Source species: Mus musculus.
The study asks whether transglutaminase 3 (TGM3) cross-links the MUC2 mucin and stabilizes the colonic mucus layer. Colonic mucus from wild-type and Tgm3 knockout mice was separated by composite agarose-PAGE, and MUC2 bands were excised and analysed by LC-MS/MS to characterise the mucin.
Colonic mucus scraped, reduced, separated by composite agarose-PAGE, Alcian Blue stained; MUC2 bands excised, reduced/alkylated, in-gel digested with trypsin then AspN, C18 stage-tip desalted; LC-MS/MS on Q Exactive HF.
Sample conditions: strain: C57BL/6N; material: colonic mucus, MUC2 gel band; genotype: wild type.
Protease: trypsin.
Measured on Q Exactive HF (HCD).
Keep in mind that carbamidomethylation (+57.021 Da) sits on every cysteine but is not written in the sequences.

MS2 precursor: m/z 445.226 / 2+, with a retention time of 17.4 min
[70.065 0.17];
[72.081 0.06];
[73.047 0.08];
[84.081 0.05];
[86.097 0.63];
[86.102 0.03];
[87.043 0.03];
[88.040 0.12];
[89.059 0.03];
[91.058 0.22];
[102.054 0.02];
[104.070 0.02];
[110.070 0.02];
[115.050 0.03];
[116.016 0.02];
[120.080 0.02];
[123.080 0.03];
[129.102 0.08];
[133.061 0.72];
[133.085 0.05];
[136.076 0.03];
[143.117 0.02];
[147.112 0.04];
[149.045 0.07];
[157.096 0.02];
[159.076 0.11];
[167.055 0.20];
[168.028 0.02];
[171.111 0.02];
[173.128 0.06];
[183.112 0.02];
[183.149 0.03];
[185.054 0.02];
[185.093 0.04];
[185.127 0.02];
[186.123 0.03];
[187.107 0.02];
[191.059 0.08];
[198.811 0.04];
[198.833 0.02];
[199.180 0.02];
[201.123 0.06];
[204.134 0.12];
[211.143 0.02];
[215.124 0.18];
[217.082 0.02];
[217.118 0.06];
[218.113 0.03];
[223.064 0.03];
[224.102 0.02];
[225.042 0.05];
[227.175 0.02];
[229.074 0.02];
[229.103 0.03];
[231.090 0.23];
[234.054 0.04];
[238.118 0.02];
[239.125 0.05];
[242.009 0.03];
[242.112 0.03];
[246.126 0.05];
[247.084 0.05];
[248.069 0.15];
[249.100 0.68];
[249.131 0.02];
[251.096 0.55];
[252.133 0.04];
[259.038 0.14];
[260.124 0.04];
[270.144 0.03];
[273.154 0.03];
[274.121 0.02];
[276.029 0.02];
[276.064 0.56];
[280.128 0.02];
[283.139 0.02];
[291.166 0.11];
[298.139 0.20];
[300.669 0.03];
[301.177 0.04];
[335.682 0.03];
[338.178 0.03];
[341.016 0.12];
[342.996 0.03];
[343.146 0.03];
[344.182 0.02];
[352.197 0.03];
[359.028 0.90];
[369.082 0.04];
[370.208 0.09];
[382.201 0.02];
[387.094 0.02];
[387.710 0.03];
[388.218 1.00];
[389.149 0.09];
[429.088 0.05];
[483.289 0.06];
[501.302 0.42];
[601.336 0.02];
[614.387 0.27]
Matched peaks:
y1 147.112
y2 204.134
y3 291.166
y4 388.218
y5 501.302
y6 614.387
y7^2 387.710
b2 276.064
b3 389.149
y1-18 129.102
y2-18 186.123
y2-17 187.107
y3-18 273.154
y4-18 370.208
y5-18 483.289
a1 88.040
a2 248.069
internal PSG-18 224.102
internal PSG 242.112
imm. P 70.065
imm. K-17 84.081
imm. L/I 86.097
Interpretation: DCILPSGK (firm)
Modifications: only the fixed ones
Formula: C37H64N10O13S
Monoisotopic mass: 888.4375 Da
Share of listed intensity explained: 39%
Backbone bonds with an ion: 7 of 7
Measured neutral mass: 888.437 Da
Order not shown by the fragments: none